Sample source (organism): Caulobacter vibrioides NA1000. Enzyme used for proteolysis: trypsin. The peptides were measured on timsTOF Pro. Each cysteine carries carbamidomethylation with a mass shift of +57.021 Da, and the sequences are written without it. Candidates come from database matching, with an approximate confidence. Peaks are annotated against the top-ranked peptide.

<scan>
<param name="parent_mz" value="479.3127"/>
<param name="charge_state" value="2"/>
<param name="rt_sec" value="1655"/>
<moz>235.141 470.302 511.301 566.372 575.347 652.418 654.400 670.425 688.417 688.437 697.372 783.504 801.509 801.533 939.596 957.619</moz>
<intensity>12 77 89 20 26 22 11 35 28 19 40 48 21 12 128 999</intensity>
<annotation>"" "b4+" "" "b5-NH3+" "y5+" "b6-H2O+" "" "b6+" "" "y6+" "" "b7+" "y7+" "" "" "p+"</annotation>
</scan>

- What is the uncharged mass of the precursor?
  M = (m/z − 1.00728) × 2 = 956.611 Da.

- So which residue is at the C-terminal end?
  Arginine, i.e. R.

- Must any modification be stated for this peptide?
  No modification to report.

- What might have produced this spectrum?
  RILSLSIR
Reliability: 0.99
Could also be: n/a

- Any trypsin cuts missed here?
  Missed cleavages: 1; C-terminal to R1.